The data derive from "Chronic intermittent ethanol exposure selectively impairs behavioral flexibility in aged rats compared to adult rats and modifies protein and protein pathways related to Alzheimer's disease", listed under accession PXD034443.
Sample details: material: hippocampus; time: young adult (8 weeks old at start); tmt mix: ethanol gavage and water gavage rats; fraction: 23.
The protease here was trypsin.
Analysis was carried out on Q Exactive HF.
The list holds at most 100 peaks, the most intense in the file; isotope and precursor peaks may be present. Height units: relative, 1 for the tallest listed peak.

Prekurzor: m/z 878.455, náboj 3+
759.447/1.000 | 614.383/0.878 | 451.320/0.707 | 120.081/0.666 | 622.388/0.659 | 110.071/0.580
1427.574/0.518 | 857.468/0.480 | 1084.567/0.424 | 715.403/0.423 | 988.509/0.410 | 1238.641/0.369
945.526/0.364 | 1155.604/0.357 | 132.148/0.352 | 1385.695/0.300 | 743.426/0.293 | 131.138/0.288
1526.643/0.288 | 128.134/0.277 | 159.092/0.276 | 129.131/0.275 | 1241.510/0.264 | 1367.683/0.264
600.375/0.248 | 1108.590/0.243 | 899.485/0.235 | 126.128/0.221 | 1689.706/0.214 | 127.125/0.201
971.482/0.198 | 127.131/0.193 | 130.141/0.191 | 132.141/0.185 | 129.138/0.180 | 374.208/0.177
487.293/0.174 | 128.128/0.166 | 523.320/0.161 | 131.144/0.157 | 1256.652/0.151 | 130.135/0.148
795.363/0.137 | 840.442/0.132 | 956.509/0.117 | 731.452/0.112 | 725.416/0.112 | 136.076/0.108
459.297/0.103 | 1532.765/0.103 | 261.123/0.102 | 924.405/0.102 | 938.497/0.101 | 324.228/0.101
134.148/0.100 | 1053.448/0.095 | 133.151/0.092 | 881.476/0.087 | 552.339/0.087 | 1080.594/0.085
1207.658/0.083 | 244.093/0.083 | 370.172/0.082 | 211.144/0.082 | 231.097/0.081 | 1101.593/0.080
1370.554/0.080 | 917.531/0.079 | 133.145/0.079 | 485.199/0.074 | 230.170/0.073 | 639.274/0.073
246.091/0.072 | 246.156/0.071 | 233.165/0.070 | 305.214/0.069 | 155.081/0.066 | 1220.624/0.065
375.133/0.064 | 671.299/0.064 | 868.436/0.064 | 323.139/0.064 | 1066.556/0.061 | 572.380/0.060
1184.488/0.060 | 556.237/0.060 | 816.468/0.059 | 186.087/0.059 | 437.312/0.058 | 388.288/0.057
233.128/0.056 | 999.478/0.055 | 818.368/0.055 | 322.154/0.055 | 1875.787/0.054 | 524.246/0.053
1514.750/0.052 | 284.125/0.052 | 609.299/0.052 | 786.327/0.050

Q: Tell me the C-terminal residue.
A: Residue: lysine (K).

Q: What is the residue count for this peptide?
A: The peptide is 20 residues long.

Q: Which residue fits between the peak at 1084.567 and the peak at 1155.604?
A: Here the gap is 71.037, a match for alanine (A) with its residue mass of 71.037.

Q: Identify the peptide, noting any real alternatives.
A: YPLIIDPSGQATEFIMNEYK[TMTpro], 0.90; alternatively PYLIIDPSGQATEFIMNEYK[TMTpro], 0.10

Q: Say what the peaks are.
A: y1 (451.320) | y2 (614.383) | y3 (743.426) | y4 (857.468) | y5 (988.509) | y6 (1101.593) | b2 (261.123) | b3 (374.208) | b4 (487.293) | b5 (600.375) | b6 (715.403) | b8 (899.485) | b9 (956.509) | b10 (1084.567) | b11 (1155.604) | b12 (1256.652) | b13 (1385.695) | b14 (1532.765) | y3-H2O (725.416) | y4-NH3 (840.442) | y5-NH3 (971.482) | b8-H2O (881.476) | b9-H2O (938.497) | b10-H2O (1066.556) | b12-H2O (1238.641) | b13-H2O (1367.683) | b14-H2O (1514.750) | a2 (233.128) | a4 (459.297) | a5 (572.380) | internal GQ (186.087) | internal PL (211.144) | internal TE (231.097) | internal NE (244.093) | internal MN (246.091) | internal PLI (324.228) | internal PSGQ (370.172) | internal MNE (375.133) | internal PLII (437.312) | internal PLIID (552.339) | immonium F (120.081) | immonium Y (136.076) | tag ion (305.214) | reporter (126.128) | reporter (127.125) | reporter (127.131) | reporter (128.128) | reporter (128.134) | reporter (129.131) | reporter (129.138) | reporter (130.135) | reporter (130.141) | reporter (131.138) | reporter (131.144) | reporter (132.141) | reporter (132.148) | reporter (133.145) | reporter (133.151) | reporter (134.148)

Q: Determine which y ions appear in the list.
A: y1, y2, y3, y4, y5 and y6.

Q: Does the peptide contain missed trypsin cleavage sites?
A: None present.